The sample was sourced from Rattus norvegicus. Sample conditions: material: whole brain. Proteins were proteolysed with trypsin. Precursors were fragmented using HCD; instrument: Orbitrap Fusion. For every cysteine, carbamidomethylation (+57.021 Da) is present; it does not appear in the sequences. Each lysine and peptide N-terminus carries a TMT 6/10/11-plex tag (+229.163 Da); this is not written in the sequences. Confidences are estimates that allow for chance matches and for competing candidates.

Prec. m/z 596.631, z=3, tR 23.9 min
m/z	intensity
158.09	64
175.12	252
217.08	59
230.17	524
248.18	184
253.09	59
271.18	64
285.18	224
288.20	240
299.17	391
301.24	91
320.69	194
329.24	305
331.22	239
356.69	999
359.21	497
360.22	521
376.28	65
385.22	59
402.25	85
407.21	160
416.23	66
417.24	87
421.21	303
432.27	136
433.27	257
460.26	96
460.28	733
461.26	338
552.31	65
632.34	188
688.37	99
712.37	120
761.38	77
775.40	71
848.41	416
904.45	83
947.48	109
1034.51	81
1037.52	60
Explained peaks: 158.09 -> y_1-NH3, 175.12 -> y_1, 217.08 -> SE internal, 230.17 -> tag ion, 253.09 -> HD internal, 271.18 -> y_2-NH3, 288.20 -> y_2, 299.17 -> b_3²⁺, 301.24 -> a_1, 329.24 -> b_1, 356.69 -> b_4²⁺, 385.22 -> y_3-NH3, 402.25 -> y_3, 421.21 -> b_5²⁺, 460.28 -> b_2, 632.34 -> y_5, 712.37 -> b_4, 761.38 -> y_6, 848.41 -> y_7, 947.48 -> y_8
Match: VMHDEVSETENIR
Confidence: confident
Explained intensity: 59%
Cleavages seen: 11 of 12
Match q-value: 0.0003
Source protein: Ras-specific guanine nucleotide-releasing factor 1 (Rasgrf1, P28818)
Residues: 422-434
Neutral mass: 1786.871 Da
Order taken from the database: T9-E10